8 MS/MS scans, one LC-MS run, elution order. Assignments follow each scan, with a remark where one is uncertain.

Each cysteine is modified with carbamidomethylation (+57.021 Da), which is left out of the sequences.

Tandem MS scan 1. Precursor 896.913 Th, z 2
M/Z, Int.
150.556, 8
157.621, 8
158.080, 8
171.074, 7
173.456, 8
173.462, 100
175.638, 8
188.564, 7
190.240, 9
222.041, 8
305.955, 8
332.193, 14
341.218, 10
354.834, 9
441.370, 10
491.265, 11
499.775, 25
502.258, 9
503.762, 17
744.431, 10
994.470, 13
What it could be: unknown

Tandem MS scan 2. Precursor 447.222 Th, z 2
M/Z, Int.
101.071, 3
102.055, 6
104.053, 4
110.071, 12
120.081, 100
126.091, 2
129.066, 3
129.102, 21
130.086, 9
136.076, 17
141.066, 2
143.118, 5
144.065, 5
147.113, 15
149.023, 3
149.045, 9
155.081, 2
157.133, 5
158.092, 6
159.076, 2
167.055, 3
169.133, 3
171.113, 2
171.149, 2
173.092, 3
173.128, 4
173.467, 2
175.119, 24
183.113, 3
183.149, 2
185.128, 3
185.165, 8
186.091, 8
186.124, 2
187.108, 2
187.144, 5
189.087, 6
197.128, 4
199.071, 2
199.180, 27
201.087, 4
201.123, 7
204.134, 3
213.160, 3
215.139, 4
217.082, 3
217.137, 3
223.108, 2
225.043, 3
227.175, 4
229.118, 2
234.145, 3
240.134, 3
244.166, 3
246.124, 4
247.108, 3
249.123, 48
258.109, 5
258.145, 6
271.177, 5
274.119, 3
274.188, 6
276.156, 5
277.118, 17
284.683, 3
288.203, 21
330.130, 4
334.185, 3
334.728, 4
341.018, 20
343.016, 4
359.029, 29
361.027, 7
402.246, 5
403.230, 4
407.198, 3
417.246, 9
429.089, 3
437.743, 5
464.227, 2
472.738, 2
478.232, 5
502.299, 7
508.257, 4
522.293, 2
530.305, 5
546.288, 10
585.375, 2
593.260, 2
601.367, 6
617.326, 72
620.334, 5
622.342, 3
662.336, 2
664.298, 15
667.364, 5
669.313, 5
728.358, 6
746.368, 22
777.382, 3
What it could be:
1) FEAEEIR (probable, 95%)
Theoretical neutral mass: 892.4290 Da
Explained intensity: 44%
What each peak is: {"immonium E": 102.055, "immonium F": 120.081, "y1-NH3": 158.092, "internal-EA-CO": 173.092, "y1": 175.119, "internal-EA": 201.087, "a2": 249.123, "y2-NH3": 271.177, "b2": 277.118, "y2": 288.203, "internal-EAE": 330.130, "y3": 417.246, "y4": 546.288, "y5": 617.326, "y6-H2O": 728.358, "y6": 746.368}

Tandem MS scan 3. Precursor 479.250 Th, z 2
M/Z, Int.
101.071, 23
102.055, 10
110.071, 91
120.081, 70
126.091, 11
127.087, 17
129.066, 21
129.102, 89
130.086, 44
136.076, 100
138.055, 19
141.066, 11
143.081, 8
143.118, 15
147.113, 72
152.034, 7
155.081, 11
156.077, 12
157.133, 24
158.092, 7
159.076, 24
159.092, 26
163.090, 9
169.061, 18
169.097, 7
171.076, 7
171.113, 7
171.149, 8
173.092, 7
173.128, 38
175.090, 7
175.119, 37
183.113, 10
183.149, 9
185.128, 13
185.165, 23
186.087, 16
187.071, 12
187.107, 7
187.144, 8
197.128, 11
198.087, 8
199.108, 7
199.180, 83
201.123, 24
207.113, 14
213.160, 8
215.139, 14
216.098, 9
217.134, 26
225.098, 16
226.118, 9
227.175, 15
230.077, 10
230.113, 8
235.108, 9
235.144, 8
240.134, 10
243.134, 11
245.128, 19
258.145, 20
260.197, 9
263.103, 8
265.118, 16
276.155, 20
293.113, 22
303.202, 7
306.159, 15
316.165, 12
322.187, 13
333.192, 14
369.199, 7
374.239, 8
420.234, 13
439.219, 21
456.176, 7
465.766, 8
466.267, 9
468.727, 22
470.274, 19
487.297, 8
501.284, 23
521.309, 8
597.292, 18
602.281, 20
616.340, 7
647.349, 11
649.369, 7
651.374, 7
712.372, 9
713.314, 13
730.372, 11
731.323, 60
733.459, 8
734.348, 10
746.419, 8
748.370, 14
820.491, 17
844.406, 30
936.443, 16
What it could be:
1) LLEYYEK (outside chance, 25%)
2) LIEYYEK (outside chance, 25%)
3) ILEYYEK (outside chance, 25%)
4) IIEYYEK (outside chance, 25%)
What each peak is (first sequence): {"immonium E": 102.055, "y1-H2O": 129.102, "y1-NH3": 130.086, "immonium Y": 136.076, "y1": 147.113, "a2": 199.180, "b2": 227.175, "y2-H2O": 258.145, "y2": 276.155, "y3": 439.219, "internal-EYY": 456.176, "y4": 602.281, "y5-H2O": 713.314, "y5": 731.323, "y6": 844.406}

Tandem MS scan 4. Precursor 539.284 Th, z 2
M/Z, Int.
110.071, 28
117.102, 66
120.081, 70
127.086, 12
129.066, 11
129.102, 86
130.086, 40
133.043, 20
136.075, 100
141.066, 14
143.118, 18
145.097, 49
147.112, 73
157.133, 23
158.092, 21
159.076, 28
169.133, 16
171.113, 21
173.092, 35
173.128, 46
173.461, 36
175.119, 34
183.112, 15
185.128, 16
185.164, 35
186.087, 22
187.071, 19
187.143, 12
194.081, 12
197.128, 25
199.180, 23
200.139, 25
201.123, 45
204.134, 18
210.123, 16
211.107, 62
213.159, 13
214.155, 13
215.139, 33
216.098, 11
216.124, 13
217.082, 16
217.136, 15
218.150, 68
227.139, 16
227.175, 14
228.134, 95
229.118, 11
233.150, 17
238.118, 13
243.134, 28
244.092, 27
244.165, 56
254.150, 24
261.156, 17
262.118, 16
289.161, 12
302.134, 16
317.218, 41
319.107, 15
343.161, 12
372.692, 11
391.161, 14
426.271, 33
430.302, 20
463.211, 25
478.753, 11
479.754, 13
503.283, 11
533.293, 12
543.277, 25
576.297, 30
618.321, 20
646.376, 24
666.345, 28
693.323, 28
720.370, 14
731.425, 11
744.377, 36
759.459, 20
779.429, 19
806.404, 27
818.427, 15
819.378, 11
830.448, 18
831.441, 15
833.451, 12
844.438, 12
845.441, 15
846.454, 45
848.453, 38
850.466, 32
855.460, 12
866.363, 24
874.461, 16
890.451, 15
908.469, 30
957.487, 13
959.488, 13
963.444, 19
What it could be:
1) TGCLIEASVK (favoured, 80%)
2) another sequence or form (outside chance, 20%)
What each peak is: {"y1-H2O": 129.102, "y1-NH3": 130.086, "immonium C(cam)": 133.043, "b2-H2O": 141.066, "y1": 147.112, "b2": 159.076, "b3": 319.107, "y9-H2O^2+": 479.754, "y5": 533.293, "y6": 646.376, "y7": 759.459, "y9-NH3": 959.488}

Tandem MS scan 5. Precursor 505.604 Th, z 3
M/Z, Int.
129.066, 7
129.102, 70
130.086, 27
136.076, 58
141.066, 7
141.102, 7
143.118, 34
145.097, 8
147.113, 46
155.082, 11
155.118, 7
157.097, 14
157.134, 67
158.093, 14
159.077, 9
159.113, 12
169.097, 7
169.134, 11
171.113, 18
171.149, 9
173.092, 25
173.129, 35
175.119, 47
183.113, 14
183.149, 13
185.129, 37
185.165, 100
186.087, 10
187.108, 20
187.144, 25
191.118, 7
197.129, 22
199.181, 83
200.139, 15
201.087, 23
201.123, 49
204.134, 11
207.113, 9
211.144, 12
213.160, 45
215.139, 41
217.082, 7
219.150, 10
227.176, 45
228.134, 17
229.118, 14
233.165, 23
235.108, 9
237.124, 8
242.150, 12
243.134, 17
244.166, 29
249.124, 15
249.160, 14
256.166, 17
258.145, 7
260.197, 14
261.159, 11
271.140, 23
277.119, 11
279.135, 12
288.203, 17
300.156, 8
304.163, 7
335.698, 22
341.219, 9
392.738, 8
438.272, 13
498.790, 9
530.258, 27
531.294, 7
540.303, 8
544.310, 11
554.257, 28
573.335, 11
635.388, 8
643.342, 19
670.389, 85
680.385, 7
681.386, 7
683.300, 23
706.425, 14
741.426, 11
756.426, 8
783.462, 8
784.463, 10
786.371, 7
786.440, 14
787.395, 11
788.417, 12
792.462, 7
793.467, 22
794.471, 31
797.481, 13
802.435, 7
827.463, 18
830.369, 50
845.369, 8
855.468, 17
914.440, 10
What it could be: none found

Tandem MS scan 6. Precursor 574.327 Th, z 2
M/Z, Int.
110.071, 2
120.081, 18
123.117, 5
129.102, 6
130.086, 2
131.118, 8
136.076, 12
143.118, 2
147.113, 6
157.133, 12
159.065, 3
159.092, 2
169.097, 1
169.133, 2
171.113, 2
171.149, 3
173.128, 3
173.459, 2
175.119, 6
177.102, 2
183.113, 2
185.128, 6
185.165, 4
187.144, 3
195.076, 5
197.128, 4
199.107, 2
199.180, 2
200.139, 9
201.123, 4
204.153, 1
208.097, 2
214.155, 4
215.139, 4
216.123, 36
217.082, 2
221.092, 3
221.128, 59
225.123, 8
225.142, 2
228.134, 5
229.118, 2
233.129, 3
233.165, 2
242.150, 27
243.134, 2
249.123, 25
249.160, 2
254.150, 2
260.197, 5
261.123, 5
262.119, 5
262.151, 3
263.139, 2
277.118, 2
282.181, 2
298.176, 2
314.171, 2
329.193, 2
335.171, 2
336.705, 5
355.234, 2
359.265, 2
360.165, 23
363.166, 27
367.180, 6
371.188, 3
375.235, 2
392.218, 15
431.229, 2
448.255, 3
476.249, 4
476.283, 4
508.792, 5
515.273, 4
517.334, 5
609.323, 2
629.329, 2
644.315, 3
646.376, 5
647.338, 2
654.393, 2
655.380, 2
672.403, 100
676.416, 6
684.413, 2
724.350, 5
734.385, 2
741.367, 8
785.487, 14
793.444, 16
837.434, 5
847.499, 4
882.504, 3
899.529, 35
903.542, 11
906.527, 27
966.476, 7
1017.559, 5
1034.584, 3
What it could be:
1) TFNLPVTISR (probable, 95%)
Theoretical neutral mass: 1146.6397 Da
Explained intensity: 48%
What each peak is: {"immonium F": 120.081, "internal-PV-CO": 169.133, "internal-VT-CO": 173.128, "y1": 175.119, "internal-VT-H2O": 183.113, "internal-TI-CO": 187.144, "internal-PV": 197.128, "internal-NL-CO": 200.139, "internal-VT": 201.123, "internal-TI": 215.139, "a2": 221.128, "internal-NL": 228.134, "b2": 249.123, "internal-FN": 262.119, "y2": 262.151, "internal-PVT": 298.176, "a3": 335.171, "y6^2+": 336.705, "b3": 363.166, "y3": 375.235, "a4": 448.255, "b4": 476.249, "y4": 476.283, "y6-H2O": 654.393, "y6-NH3": 655.380, "y6": 672.403, "y7": 785.487, "y8-NH3": 882.504, "y8": 899.529}

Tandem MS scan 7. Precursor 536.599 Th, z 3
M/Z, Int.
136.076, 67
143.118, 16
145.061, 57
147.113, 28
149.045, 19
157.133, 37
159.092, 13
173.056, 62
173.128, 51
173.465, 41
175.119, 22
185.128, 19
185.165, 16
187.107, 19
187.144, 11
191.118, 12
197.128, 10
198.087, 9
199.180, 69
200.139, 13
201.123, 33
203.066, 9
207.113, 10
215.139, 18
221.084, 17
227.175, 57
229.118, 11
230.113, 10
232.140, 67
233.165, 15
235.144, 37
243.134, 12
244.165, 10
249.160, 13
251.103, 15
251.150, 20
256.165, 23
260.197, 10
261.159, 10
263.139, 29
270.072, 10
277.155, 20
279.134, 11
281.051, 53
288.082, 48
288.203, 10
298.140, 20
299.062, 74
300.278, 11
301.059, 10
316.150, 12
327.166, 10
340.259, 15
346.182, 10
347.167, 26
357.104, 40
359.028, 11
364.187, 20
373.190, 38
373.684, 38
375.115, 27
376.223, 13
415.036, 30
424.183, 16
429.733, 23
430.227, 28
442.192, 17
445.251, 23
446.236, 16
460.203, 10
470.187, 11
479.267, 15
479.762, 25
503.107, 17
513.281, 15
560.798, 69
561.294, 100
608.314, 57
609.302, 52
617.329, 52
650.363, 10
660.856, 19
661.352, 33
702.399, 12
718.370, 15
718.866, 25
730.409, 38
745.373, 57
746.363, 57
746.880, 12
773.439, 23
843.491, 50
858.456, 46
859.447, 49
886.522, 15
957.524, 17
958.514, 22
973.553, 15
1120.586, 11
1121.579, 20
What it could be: none found

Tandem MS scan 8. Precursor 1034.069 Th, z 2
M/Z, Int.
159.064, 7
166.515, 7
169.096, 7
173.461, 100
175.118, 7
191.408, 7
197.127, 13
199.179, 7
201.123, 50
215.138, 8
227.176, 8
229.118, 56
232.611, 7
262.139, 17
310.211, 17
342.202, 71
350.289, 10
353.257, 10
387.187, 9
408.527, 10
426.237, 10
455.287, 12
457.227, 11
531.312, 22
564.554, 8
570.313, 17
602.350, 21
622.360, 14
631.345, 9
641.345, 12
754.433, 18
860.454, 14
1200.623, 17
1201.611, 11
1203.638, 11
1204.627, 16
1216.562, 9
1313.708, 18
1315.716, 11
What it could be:
1) DLLLDLALNNLQEAGLVDK (secure, 99%)
Theoretical neutral mass: 2066.1259 Da
Explained intensity: 49%
What each peak is: {"internal-LL-CO": 199.179, "a2": 201.123, "internal-LL": 227.176, "b2": 229.118, "y2": 262.139, "b3": 342.202, "b4": 455.287, "y5": 531.312, "b5": 570.313, "y6": 602.350, "b7": 754.433, "y11": 1200.623, "y12": 1313.708}

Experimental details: Proteins were subjected to digestion with trypsin. How were the spectra acquired? On Orbitrap Fusion, using HCD.